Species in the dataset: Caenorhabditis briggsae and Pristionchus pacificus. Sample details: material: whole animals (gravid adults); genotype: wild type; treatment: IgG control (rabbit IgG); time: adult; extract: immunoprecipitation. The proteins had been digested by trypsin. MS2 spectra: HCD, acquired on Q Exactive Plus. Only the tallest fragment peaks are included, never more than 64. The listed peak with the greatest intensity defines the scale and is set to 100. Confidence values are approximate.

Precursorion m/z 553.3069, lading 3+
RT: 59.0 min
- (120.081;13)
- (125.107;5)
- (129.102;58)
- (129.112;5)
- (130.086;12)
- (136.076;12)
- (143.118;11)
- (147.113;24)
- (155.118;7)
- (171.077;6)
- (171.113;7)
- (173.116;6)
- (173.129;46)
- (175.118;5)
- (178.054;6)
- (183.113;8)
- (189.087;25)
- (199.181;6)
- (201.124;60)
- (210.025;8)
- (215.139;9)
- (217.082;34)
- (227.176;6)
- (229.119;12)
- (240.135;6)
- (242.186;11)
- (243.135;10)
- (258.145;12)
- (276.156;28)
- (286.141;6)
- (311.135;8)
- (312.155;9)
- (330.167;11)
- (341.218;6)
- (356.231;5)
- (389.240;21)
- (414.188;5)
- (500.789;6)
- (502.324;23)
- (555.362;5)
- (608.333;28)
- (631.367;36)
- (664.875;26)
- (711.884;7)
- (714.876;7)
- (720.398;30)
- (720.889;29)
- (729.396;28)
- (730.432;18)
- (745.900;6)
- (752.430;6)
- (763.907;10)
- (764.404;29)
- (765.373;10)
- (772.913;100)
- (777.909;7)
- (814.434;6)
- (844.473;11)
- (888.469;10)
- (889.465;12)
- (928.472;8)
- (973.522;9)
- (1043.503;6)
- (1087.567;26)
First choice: LSELKNENVEIIEK
How sure: confident, 99%
Competing matches: n/a
Mods: none | Molecular formula: C72H124N18O26 | Share of listed intensity explained: 80% | Bond coverage: 13 of 13 | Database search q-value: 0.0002 | Protein: Isoleucine--tRNA ligase, cytoplasmic (WBGene00091800, A0A2A6C4Q8) | Location: 265-278 | Taxon: Pristionchus pacificus | Measured neutral mass: 1656.899 Da | Residues whose order the peaks leave open: none
Peak identities:
129.102 y1-H2O
130.086 y1-NH3
147.113 y1
173.129 a2
183.113 b2-H2O
189.087 int SE-CO
199.181 int II-CO
201.124 b2
215.139 int EL-CO
217.082 int SE
227.176 int II
229.119 int VE
242.186 int LK
243.135 int EL
258.145 y2-H2O
276.156 y2
312.155 b3-H2O
330.167 b3
356.231 int LKN
389.240 y3
502.324 y4
608.333 y10 2+
631.367 y5
664.875 y11 2+
720.398 y12-H2O 2+
720.889 y12-NH3 2+
729.396 y12 2+
730.432 y6
763.907 y13-H2O 2+
764.404 y13-NH3 2+
772.913 y13 2+
814.434 b7
844.473 y7
928.472 b8
973.522 y8
1087.567 y9